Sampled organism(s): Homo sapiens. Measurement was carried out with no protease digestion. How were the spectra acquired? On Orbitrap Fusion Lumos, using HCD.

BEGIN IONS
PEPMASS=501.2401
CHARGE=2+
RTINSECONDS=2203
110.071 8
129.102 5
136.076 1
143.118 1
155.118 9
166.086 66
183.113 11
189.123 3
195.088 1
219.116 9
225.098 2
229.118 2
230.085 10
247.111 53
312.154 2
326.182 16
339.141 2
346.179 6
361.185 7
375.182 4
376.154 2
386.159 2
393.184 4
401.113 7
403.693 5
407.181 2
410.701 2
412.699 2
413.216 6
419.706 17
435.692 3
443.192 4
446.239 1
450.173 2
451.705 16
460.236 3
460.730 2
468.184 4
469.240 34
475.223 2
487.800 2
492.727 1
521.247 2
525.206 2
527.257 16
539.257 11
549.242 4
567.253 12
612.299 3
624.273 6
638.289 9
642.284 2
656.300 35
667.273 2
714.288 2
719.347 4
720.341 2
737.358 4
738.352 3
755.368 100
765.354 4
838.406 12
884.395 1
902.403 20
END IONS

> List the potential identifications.
VM(ox)VENSHGL
Probability: 99%

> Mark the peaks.
* 110.071 = immonium H
* 183.113 = b2-CH4SO+
* 189.123 = y2+
* 195.088 = HG internal
* 219.116 = a2+
* 225.098 = SH internal
* 229.118 = VE internal
* 247.111 = b2+
* 326.182 = y3+
* 339.141 = NSH internal
* 346.179 = b3+
* 376.154 = M(ox)VE internal
* 407.181 = b7++
* 413.216 = y4+
* 419.706 = y8-CH4SO++
* 435.692 = b8++
* 443.192 = y8-NH3++
* 451.705 = y8++
* 468.184 = ENSH internal
* 469.240 = precursor-CH4SO++
* 475.223 = b4+
* 492.727 = precursor-NH3++
* 527.257 = y5+
* 612.299 = b6-CH4SO+
* 638.289 = y6-H2O+
* 656.300 = y6+
* 737.358 = y7-H2O+
* 755.368 = y7+
* 838.406 = y8-CH4SO+
* 884.395 = y8-H2O+
* 902.403 = y8+

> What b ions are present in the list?
b2, b3, b4, b7 and b8.

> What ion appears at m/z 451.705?
Identity of m/z 451.705: y8++ - the last 8 residues (MVENSHGL), charge 2+.

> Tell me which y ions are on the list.
y2, y3, y4, y5, y6, y7 and y8.